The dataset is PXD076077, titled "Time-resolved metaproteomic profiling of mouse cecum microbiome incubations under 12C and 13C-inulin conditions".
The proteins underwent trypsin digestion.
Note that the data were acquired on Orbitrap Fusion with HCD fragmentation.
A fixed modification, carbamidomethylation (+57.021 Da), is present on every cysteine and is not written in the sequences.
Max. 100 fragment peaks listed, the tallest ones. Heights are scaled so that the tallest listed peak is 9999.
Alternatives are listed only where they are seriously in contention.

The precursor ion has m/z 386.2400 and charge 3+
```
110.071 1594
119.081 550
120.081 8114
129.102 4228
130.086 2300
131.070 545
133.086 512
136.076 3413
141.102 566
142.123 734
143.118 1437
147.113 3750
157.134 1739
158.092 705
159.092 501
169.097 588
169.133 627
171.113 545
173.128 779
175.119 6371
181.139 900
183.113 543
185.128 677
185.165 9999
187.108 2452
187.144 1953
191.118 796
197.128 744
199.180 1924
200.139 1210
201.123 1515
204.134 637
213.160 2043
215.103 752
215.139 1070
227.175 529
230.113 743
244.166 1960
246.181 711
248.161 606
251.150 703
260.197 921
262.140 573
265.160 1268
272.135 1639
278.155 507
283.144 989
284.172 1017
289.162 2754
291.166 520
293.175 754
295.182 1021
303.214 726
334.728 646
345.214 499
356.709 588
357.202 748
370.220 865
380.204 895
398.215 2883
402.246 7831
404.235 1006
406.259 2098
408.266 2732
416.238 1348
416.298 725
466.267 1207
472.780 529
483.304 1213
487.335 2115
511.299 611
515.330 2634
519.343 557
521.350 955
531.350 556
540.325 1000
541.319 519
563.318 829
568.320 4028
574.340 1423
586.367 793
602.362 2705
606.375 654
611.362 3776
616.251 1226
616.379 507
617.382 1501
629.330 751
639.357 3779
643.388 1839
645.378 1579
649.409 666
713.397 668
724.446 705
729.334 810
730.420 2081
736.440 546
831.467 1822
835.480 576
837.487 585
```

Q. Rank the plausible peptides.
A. LVLTQDAIKR, very strong

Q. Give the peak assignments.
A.
- y1-NH3, 158.092
- y1, 175.119
- a2, 185.165
- y3-NH3²⁺, 200.139
- b2, 213.160
- y2, 303.214
- y6-H2O²⁺, 356.709
- y6-NH3²⁺, 357.202
- y7²⁺, 416.238
- y3, 416.298
- y8²⁺, 472.780
- y4, 487.335
- y5, 602.362
- y6-NH3, 713.397
- y6, 730.420
- y7, 831.467